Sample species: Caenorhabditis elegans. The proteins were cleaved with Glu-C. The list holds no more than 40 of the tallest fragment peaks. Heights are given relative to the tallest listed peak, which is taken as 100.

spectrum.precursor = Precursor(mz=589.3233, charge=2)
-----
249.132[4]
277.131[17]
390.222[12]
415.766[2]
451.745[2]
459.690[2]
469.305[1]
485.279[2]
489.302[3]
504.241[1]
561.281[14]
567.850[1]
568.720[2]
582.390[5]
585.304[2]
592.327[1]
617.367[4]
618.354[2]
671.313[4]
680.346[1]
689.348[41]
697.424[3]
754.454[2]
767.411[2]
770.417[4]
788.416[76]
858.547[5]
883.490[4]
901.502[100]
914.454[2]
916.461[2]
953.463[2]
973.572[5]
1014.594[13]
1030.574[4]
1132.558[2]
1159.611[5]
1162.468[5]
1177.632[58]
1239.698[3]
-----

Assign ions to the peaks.
489.30 -> b4, 617.37 -> b5, 689.35 -> y6, 788.42 -> y7, 858.55 -> b7, 883.49 -> y8-H2O, 901.50 -> y8, 973.57 -> b8, 1014.59 -> y9

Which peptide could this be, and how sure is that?
YLIVQKIDGE, 99%